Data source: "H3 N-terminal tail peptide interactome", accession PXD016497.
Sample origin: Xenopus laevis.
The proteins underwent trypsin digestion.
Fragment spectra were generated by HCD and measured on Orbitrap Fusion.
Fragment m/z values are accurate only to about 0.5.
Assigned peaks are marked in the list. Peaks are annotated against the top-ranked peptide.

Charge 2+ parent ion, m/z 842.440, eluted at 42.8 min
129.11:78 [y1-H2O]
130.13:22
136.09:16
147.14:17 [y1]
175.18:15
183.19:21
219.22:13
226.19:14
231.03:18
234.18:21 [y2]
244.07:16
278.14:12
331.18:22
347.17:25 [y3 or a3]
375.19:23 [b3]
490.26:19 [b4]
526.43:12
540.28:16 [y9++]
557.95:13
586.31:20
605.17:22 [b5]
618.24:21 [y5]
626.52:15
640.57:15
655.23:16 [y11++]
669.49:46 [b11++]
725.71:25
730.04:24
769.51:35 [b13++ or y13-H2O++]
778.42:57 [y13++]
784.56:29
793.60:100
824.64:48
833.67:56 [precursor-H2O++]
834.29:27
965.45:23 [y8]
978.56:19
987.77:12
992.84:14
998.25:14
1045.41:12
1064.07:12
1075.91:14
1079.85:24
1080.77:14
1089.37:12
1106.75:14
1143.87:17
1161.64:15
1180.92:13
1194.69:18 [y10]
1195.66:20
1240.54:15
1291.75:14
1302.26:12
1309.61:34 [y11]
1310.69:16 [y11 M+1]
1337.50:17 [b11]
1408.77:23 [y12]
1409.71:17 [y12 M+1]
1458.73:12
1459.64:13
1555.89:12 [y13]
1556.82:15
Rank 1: KFVDDNSFIRDISK
Estimated probability: 99%
Formula: C75H118N20O24 | Calculated monoisotopic mass: 1682.8628 Da | Explained intensity: 43% | Bond coverage: 10 of 13 | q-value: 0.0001 | Order taken from the database: S7-I9, R10-D11